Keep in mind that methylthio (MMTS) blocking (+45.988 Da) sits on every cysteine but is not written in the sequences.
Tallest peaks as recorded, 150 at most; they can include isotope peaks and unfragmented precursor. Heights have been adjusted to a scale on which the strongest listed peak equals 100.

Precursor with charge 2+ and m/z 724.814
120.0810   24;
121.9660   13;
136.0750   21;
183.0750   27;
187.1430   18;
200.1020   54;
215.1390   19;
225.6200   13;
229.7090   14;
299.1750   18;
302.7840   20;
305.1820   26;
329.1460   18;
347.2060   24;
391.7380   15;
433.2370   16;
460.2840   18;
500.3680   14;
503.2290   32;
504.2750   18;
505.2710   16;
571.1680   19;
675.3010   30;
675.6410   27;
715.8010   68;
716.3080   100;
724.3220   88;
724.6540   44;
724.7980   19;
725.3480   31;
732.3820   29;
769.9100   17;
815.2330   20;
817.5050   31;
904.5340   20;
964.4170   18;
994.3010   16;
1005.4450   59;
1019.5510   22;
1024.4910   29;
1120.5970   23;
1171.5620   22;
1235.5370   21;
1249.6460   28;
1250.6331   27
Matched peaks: 120.0810 imm F; 136.0750 imm Y; 305.1820 y3; 433.2370 y4; 504.2750 y5; 571.1680 b4-NH3; 715.8010 precursor-H2O++; 716.3080 precursor-NH3++; 732.3820 y7; 815.2330 b6-NH3; 1024.4910 y9; 1171.5620 y10
Assignment: QCFYEDIAQGTK - 99%
Modified residues: only the fixed ones
Elemental formula: C62H93N15O21S2
Share of listed intensity explained: 32%
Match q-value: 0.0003
Observed mass: 1447.613 Da

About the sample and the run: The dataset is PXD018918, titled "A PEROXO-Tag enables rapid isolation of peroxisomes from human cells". Sampled organism(s): Homo sapiens. Peptides were produced with trypsin as the protease. The instrument in this experiment was Q Exactive HF-X.